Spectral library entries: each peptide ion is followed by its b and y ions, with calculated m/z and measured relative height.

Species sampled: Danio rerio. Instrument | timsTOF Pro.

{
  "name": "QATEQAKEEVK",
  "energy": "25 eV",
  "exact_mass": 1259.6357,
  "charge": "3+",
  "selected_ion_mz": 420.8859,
  "mz": [246.181, 316.684, 352.203, 375.224, 416.232, 430.193, 480.753, 504.266, 531.277, 566.796, 629.289, 632.361, 703.398, 831.457],
  "intensity": [40, 38, 43, 45, 19, 26, 100, 19, 57, 61, 21, 35, 42, 28],
  "ann": ["y2", "y5++", "y6++", "y3", "y7++", "b4", "y8++", "y4", "y9++", "y10++", "b6", "y5", "y6", "y7"]
}

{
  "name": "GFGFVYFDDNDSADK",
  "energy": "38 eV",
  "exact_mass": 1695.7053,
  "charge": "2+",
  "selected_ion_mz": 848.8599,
  "mz": [262.119, 409.187, 508.255, 535.236, 649.279, 671.319, 764.306, 818.387, 879.333, 933.414, 1026.401, 1189.464, 1288.533],
  "intensity": [38, 45, 25, 22, 50, 10, 41, 45, 54, 36, 61, 100, 22],
  "ann": ["b3", "b4", "b5", "y5", "y6", "b6", "y7", "b7", "y8", "b8", "y9", "y10", "y11"]
}

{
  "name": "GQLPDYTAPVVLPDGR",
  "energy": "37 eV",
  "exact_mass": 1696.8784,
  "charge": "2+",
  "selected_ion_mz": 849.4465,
  "mz": [232.140, 299.171, 347.167, 444.220, 511.251, 557.304, 656.373, 674.314, 755.441, 775.362, 846.399, 852.494, 923.531, 1024.579, 1042.520, 1302.669, 1399.722],
  "intensity": [35, 49, 18, 100, 35, 25, 44, 31, 9, 37, 35, 25, 40, 31, 21, 8, 17],
  "ann": ["y2", "b3", "y3", "y4", "b5", "y5", "y6", "b6", "y7", "b7", "b8", "y8", "y9", "y10", "b10", "y12", "y13"]
}

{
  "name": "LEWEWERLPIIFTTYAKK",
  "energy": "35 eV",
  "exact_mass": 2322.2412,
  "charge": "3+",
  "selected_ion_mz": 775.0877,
  "mz": [243.134, 275.208, 429.213, 429.740, 486.282, 509.308, 515.243, 558.256, 571.785, 591.350, 610.356, 620.311, 676.854, 711.404, 725.943, 744.335, 790.464, 858.472, 883.504, 948.025, 971.556, 1041.065, 1105.586, 1352.700],
  "intensity": [52, 22, 41, 54, 46, 38, 56, 84, 62, 55, 30, 95, 28, 83, 41, 22, 100, 21, 61, 68, 43, 100, 67, 9],
  "ann": ["b2", "y2", "b3", "y7++", "y8++", "y4", "b7++", "b4", "b8++", "y10++", "y5", "b9++", "b10++", "y6", "y12++", "b5", "y13++", "y7", "y14++", "y15++", "y8", "y16++", "y17++", "b10"]
}

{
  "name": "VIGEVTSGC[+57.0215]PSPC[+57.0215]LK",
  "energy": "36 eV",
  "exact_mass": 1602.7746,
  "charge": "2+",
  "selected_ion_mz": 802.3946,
  "mz": [213.160, 270.181, 399.224, 420.228, 498.292, 517.280, 599.340, 604.312, 686.372, 701.365, 743.393, 861.396, 903.424, 918.417, 1005.449, 1106.497, 1205.565, 1391.629],
  "intensity": [81, 24, 57, 16, 81, 16, 16, 38, 41, 62, 53, 79, 38, 100, 79, 71, 21, 38],
  "ann": ["b2", "b3", "b4", "y3", "b5", "y4", "b6", "y5", "b7", "y6", "b8", "y7", "b9", "y8", "y9", "y10", "y11", "y13"]
}

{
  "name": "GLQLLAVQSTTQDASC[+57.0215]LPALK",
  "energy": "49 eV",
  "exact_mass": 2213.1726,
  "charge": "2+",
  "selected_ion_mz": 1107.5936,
  "mz": [299.171, 412.255, 428.287, 525.340, 541.371, 596.377, 695.445, 701.401, 788.433, 823.504, 859.471, 910.536, 974.498],
  "intensity": [100, 20, 66, 70, 20, 27, 98, 57, 75, 80, 93, 20, 43],
  "ann": ["b3", "b4", "y4", "b5", "y5", "b6", "b7", "y6", "y7", "b8", "y8", "b9", "y9"]
}

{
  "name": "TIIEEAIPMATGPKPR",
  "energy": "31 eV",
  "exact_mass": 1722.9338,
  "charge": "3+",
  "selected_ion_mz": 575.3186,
  "mz": [215.139, 272.172, 328.198, 328.223, 363.716, 400.267, 429.237, 457.266, 477.763, 497.319, 534.305, 554.341, 569.824, 586.308, 634.345, 655.389, 657.345, 698.866, 726.426, 755.408, 770.429, 811.950, 857.466, 954.519, 1067.603, 1138.640, 1267.683],
  "intensity": [16, 7, 4, 7, 12, 8, 14, 12, 100, 20, 15, 18, 13, 5, 14, 28, 7, 19, 9, 15, 3, 4, 9, 78, 2, 5, 6],
  "ann": ["b2", "y2", "y6++", "b3", "y7++", "y3", "y8++", "b4", "y9++", "y4", "y10++", "y5", "y11++", "b5", "y12++", "y6", "b6", "y13++", "y7", "y14++", "b7", "y15++", "y8", "y9", "y10", "y11", "y12"]
}

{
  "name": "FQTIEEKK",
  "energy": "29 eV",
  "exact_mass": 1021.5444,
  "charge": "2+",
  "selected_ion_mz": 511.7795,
  "mz": [275.208, 276.134, 377.182, 404.250, 490.266, 533.293, 619.309, 646.377, 747.425, 748.351, 875.483],
  "intensity": [40, 19, 36, 16, 14, 100, 31, 36, 76, 12, 25],
  "ann": ["y2", "b2", "b3", "y3", "b4", "y4", "b5", "y5", "y6", "b6", "y7"]
}

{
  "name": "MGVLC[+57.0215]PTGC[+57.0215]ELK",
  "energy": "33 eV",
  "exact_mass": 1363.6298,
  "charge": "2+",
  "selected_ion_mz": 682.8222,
  "mz": [189.069, 260.197, 288.138, 389.239, 401.222, 549.270, 561.252, 606.292, 658.305, 707.339, 759.353, 804.392, 964.423, 1077.507, 1105.448, 1218.532, 1233.597],
  "intensity": [29, 31, 100, 38, 18, 33, 44, 32, 18, 43, 40, 95, 42, 17, 22, 18, 34],
  "ann": ["b2", "y2", "b3", "y3", "b4", "y4", "b5", "y5", "b6", "y6", "b7", "y7", "y8", "y9", "b10", "b11", "y11"]
}

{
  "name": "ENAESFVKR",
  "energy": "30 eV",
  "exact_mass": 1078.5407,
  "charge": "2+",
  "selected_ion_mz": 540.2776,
  "mz": [303.214, 402.282, 549.351, 636.383, 678.273, 765.425, 836.462, 905.436],
  "intensity": [60, 94, 68, 100, 98, 86, 58, 98],
  "ann": ["y2", "y3", "y4", "y5", "b6", "y6", "y7", "b8"]
}